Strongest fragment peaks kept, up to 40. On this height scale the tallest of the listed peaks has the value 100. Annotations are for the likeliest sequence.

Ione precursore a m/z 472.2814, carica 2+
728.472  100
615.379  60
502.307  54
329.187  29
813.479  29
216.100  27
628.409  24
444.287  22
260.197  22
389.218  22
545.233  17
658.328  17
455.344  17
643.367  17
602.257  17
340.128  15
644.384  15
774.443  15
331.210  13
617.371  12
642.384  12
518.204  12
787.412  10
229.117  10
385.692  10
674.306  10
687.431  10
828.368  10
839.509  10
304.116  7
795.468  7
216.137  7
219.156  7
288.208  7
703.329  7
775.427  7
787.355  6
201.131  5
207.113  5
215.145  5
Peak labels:
389.218  y3 +VDR
502.307  y4 +I
615.379  y5 +L
728.472  y6 +L
216.100  b2 +SQ
329.187  b3 +L
839.509  y7-NH3
Match: SQLLIVDR (prob. 0.95)
Mods: none | Elemental formula: C41H74N12O13 | Residues whose order the peaks leave open: S1-Q2, V6-R8

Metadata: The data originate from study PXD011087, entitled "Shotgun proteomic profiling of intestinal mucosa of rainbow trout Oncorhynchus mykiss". Material from Oncorhynchus mykiss was analysed. The sample: material: posterior intestinal mucosa; treatment: Yersinia ruckeri biotype 1 (CSF007-82) bath exposure; time: 3 days post exposure; extract: FASP tryptic digest. Enzyme used for proteolysis: trypsin. Data were collected on TripleTOF 5600.